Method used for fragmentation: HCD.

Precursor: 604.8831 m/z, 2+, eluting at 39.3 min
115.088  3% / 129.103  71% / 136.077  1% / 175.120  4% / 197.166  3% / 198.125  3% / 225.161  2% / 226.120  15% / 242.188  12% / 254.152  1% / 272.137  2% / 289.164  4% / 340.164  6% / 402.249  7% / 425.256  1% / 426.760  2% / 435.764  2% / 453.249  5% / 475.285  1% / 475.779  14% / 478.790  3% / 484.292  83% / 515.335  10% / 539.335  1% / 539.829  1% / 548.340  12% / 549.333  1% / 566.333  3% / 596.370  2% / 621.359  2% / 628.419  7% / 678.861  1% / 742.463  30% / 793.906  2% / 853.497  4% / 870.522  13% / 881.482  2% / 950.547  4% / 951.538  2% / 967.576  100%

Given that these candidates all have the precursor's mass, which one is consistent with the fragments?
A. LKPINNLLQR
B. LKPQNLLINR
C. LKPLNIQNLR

B, peptide LKPQNLLINR. Number of matched b and y ions: 7 for A, 12 for B and 8 for C.

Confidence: near certain
Peak annotations:
mz,ion
175.12,y1
289.16,y2
402.25,y3
515.34,y4
628.42,y5
742.46,y6
870.52,y7
435.76,y7++
967.58,y8
484.29,y8++
548.34,y9++
242.19,b2
272.14,y2-NH3
853.50,y7-NH3
950.55,y8-NH3
475.78,y8-NH3++
539.83,y9-NH3++
225.16,b2-NH3
596.37,parent-NH3++
198.13,int. PQ-CO
226.12,int. PQ
340.16,int. PQN
453.25,int. PQNL
566.33,int. PQNLL